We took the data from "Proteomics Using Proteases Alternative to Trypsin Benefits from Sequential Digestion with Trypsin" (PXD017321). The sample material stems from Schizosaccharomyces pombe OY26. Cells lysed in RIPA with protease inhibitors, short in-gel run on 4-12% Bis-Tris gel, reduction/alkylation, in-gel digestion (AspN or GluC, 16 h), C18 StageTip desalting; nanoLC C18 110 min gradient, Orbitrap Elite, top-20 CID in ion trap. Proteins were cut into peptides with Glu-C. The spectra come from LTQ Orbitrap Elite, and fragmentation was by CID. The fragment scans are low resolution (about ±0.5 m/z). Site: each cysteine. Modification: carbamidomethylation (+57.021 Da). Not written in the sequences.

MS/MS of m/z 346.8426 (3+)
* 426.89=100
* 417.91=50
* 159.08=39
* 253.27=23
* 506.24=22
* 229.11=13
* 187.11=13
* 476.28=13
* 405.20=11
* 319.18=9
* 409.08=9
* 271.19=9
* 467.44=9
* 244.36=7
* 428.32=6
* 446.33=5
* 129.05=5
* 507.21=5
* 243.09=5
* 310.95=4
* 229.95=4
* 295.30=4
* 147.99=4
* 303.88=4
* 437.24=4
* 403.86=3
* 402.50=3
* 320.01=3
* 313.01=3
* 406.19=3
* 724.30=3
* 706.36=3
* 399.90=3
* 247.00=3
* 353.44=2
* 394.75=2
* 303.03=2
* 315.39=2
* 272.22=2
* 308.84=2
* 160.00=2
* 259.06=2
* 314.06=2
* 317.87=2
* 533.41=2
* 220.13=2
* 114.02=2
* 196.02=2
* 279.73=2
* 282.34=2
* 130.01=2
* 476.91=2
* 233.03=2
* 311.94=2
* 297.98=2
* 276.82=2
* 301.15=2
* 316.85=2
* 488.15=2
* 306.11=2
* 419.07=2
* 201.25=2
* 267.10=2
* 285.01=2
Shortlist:
- SVKSMTKEE (99%)
PTMs: none
Formula: C42H75N11O17S
Theoretical neutral mass: 1037.5063 Da
Precursor error: -0.3 ppm
Explained intensity: 62%
Backbone bonds with an ion: 7 of 8
Observed mass: 1037.506 Da
Residues the ladder does not order: K7-E8
Assigned peaks: 147.99 -> y1 | 159.08 -> a2 | 187.11 -> b2 | 319.18 -> y5++ | 405.20 -> y3 | 406.19 -> y3 isotope | 417.91 -> y7-H2O++ | 426.89 -> y7++ | 446.33 -> b8++ | 467.44 -> y8-H2O++ | 476.28 -> y8++ | 506.24 -> y4 | 507.21 -> y4 isotope | 533.41 -> b5 | 724.30 -> y6